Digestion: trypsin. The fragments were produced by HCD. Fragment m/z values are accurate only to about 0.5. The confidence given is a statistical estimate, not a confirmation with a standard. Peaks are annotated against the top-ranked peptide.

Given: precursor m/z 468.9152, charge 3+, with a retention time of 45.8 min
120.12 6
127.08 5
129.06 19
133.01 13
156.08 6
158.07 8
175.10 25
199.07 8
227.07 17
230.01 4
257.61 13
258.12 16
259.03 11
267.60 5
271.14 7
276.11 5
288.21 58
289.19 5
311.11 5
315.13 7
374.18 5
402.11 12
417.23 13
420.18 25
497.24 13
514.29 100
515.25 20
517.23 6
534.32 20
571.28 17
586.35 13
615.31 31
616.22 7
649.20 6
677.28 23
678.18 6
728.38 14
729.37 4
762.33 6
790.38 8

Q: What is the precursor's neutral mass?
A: 1403.724 Da [(m/z − 1.00728) × 3].

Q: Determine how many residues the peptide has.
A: The peptide has 12 residues.

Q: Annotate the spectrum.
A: [(120.12, "immonium F"), (158.07, "y1-NH3"), (175.10, "y1"), (257.61, "y4(2+)"), (258.12, "b2-H2O"), (271.14, "y2-NH3"), (276.11, "b2"), (288.21, "y2"), (402.11, "b4-H2O"), (417.23, "y3"), (420.18, "b4"), (497.24, "y4-NH3"), (514.29, "y4"), (515.25, "y4 M+1"), (517.23, "b5"), (615.31, "y5"), (616.22, "y5 M+1"), (677.28, "b6"), (678.18, "b6 M+1"), (728.38, "y6"), (729.37, "y6 M+1"), (790.38, "b7")]

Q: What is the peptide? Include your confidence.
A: KFSGPC[+57.0215]ITPEIR
Match confidence: almost certain
Not ruled out: none found

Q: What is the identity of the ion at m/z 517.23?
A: The m/z 517.23 peak is b5, meaning the first 5 residues (KFSGP), charge 1+.

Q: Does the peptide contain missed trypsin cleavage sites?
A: Yes; the enzyme missed 1, after K1.

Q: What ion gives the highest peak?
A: m/z 514.29 represents y4, namely the last 4 residues (PEIR), charge 1+.